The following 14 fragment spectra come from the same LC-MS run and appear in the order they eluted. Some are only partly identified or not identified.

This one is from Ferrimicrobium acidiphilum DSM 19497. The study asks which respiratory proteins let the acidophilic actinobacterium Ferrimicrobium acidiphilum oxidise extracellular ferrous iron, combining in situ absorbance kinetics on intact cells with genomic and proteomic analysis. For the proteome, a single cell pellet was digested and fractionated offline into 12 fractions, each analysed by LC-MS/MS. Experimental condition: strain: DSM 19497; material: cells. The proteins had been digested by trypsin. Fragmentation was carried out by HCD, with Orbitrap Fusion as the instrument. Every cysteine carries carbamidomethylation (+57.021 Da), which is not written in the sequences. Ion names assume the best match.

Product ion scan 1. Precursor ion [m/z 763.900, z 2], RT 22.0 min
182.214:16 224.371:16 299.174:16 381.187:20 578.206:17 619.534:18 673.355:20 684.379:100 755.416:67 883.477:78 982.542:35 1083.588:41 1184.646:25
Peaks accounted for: y6 (684.379), y7 +A (755.416), y8 +Q (883.477), y9 +V (982.542), y10 +T (1083.588), y11 +T (1184.646), VQA internal (299.174)
Proposed peptides:
1) VDQTTVQAPGQVQR (0.90)

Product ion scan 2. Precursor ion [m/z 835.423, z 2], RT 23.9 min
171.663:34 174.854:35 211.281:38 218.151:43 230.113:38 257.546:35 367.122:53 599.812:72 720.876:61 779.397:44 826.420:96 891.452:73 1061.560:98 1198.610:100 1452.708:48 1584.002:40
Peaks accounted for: y2 +AK (218.151), y9 (891.452), y11 +GI (1061.560), y12 +H (1198.610), y12(2+) (599.812), y14(2+) +IQ(+0.98) (720.876), b2 +TQ (230.113), b7 (779.397), b14 (1452.708), p-H2O(2+) (826.420)
Proposed peptides:
1) TQIQ(+0.98)HGISEGSLAQ(+0.98)AK (0.85)

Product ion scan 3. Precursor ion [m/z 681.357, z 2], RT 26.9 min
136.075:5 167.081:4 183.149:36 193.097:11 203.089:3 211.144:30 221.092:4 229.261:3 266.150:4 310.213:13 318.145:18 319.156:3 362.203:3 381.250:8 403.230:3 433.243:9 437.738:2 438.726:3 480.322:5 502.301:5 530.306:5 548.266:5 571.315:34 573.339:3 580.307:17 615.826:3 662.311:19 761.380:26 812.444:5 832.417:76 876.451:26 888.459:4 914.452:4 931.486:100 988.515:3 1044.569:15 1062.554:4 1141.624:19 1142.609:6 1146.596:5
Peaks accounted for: y3 +NTK (362.203), y4 +A (433.243), y5 +D (548.266), y6 +N (662.311), y7 +V (761.380), y8 +A (832.417), y9 +V (931.486), y10 +I (1044.569), y11 +P (1141.624), y11(2+) (571.315), b2 +GY (221.092), b3 +P (318.145), y9-NH3 (914.452), a2 (193.097), PI-CO internal (183.149), PI internal (211.144), PIV internal (310.213), PIVA internal (381.250), PIVAV internal (480.322), Imm-Y (136.075)
Proposed peptides:
1) GYPIVAVNDANTK (0.99)

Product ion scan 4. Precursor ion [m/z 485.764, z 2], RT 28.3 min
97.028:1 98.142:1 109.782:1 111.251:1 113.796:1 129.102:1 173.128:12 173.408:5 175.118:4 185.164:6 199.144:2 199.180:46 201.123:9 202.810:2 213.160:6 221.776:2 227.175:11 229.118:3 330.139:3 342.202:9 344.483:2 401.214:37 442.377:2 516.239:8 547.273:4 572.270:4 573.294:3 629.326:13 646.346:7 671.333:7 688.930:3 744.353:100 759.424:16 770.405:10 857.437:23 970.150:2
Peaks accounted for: y1 +R (175.118), y3 +PQ(+0.98) (401.214), y4 +D (516.239), y5 +L (629.326), y6 +D (744.353), y7 +I (857.437), b2 +II (227.175), b3 +D (342.202), a2 (199.180), ID-CO internal (201.123), ID internal (229.118)
Proposed peptides:
1) IIDLDPQ(+0.98)R (0.98)

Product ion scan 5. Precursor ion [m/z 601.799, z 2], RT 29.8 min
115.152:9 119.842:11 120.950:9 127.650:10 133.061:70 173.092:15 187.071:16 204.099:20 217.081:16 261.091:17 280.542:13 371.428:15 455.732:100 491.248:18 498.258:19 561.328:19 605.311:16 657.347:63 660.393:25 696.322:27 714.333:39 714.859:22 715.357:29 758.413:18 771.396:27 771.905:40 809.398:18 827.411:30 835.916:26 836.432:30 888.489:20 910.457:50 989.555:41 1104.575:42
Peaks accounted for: y1 +N (133.061), y2 +A (204.099), b5 (498.258), b7 +SE (714.333), b8 +L (827.411), y2-NH3 (187.071), b7-H2O (696.322), b8-H2O (809.398), b9-H2O (910.457)
Proposed peptides:
1) TPEVASELTAAN (0.90)

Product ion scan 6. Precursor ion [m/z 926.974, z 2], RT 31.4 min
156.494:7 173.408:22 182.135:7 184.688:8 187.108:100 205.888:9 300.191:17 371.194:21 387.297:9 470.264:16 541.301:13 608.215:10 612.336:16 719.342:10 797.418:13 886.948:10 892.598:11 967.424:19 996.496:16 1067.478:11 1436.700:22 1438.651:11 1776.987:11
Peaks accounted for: y2 +PA (187.108), y3 +I (300.191), b4 (371.194), b5 +V (470.264), b6 +A (541.301), b7 +A (612.336), b9 +GQ (797.418), b11 +QA (996.496), b16-H2O (1436.700)
Proposed peptides:
1) VAAEVAAGQQAGNDATVIPA (0.90)

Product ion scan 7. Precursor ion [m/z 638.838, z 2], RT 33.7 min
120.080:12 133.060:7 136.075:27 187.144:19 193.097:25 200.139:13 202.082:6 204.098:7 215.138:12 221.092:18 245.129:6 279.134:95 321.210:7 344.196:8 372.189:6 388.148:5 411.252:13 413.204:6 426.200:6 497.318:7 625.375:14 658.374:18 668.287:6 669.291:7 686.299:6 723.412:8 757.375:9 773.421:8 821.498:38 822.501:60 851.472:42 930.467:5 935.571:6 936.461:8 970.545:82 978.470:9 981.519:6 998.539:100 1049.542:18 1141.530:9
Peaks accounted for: y2 +PY (279.134), y3 +F (426.200), y7 (936.461), y8 +L (1049.542), b4 (497.318), b6 +PE (723.412), b7 +Q (851.472), b8 +F (998.539), b8-NH3 (981.519), a2 (200.139), a8 (970.545), FP internal (245.129), Imm-F (120.080), Imm-Y (136.075)
Proposed peptides:
1) NLLRPEQFPY (0.99)

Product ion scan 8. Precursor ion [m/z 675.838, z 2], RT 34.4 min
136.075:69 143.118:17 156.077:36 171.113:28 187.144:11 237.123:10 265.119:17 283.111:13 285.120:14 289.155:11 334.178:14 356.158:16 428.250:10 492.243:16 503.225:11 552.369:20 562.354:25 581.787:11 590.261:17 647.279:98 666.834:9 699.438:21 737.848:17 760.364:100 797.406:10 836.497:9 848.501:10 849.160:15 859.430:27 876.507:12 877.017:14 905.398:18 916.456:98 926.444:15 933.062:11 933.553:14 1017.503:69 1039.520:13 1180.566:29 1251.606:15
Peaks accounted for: y1 +H (156.077), y2 +E (285.120), y3 +A (356.158), y4 +F (503.225), y5 +S (590.261), y6 +G (647.279), y7 +L (760.364), y8 +V (859.430), y9 +G (916.456), y10 +T (1017.503), y11 +Y (1180.566), y12 +A (1251.606), b2 +VA (171.113), b3 +Y (334.178), b5 +TG (492.243), y11-H2O(2+) (581.787), a2 (143.118), p-H2O(2+) (666.834), YT-CO internal (237.123), YT internal (265.119), Imm-Y (136.075)
Proposed peptides:
1) VAYTGVLGSFAEH (0.99)

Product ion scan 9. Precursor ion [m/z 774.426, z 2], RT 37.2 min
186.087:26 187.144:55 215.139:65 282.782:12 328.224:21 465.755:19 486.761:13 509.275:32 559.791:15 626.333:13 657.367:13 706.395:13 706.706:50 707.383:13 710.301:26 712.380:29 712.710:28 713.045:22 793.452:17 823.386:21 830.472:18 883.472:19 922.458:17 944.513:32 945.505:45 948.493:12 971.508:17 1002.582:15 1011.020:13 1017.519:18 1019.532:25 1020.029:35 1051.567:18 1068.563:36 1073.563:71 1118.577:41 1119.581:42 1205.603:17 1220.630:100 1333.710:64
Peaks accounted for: y7 (830.472), y8 +D (945.505), y9 +Q (1073.563), y10 +F (1220.630), y11 +I (1333.710), b2 +TI (215.139), b3 +I (328.224), a2 (187.144)
Proposed peptides:
1) TIIFQDSQ(+0.98)VNLLR (0.50)
2) TIIFQDSQVN(+0.98)LLR (0.35)

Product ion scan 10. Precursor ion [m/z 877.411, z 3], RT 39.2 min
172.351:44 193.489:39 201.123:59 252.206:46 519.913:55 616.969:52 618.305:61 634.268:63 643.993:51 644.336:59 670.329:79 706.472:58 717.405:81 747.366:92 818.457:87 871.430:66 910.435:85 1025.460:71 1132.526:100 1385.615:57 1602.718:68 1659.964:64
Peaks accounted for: y5 (634.268), y6 +L (747.366), y7 +Y (910.435), y8 +D (1025.460), y11 +TCV (1385.615), b6 (670.329), b10 (1132.526)
Proposed peptides:
1) HQAGYIYLADITCVDYLNDQ(+0.98)TR (0.50)
2) HQAGYIYLADITCVDYLN(+0.98)DQTR (0.35)

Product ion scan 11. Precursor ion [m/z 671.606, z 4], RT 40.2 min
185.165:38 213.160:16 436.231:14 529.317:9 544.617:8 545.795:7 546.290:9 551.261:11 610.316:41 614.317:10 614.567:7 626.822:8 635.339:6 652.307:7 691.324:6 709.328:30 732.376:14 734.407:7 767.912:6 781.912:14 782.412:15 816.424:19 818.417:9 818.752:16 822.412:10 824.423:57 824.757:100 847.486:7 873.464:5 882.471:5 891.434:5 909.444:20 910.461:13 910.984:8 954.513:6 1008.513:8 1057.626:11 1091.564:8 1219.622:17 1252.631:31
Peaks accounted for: y4 (436.231), y5 +D (551.261), y6 +T (652.307), y7 +G (709.328), y8 +L (822.412), y9 +S (909.444), y10 +V (1008.513), y12 +PF (1252.631), y12(2+) (626.822), y22(3+) (824.423), b2 +LV (213.160), y7-H2O (691.324), y9-H2O (891.434), a2 (185.165), y22(3+) 13C (824.757)
Proposed peptides:
1) LVPDQIRPFVHQ(+0.98)PFVSLGTDGFGR (0.45)
2) LVPDQ(+0.98)IRPFVHQPFVSLGTDGFGR (0.35)

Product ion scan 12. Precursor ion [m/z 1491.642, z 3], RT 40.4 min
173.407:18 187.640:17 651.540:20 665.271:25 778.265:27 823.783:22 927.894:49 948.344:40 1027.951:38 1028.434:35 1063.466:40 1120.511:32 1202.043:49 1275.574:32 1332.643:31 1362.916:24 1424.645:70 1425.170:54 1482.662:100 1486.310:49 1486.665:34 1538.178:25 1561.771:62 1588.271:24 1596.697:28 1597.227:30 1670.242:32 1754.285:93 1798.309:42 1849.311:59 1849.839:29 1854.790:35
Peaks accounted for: y16 (1854.790), y16(2+) (927.894), y18(2+) +SI (1027.951), y19(2+) +A (1063.466), y25(2+) (1424.645), y28(2+) +TQN(+0.98) (1596.697), y29(2+) +F (1670.242), y31(2+) +PA (1754.285), b7 (778.265), b9-H2O (948.344)
Proposed peptides:
1) GDSECTQTSPAFTQN(+0.98)GELFYIASIGPHDVNCYYGGCATQR (0.50)
2) GDSECTQTSPAFTQ(+0.98)NGELFYIASIGPHDVNCYYGGCATQR (0.05)

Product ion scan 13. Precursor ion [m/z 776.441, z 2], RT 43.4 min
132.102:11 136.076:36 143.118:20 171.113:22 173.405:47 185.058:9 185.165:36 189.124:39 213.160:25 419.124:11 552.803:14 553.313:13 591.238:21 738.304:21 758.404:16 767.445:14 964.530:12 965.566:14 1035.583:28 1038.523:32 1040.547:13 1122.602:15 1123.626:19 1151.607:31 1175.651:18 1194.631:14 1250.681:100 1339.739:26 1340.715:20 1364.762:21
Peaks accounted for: y1 +L (132.102), y2 +G (189.124), y14 (1339.739), b2 +VL (213.160), b9 (964.530), b10 +A (1035.583), b11 +S (1122.602), b13 +AG (1250.681), y2-H2O (171.113), b11-H2O(2+) (552.803), b12-H2O (1175.651), a2 (185.165), p-H2O(2+) (767.445)
Proposed peptides:
1) VLSSLLVHDASAGLGL (0.90)

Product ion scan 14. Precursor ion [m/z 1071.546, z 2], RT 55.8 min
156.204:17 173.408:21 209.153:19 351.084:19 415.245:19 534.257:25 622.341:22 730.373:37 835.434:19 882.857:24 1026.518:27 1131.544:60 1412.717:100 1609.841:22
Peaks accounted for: y11 (1131.544), y14 +PLA (1412.717), b5 (534.257), b7 +PV (730.373)
Proposed peptides:
1) VPSYSPVPLAPANPFADANSK (0.60)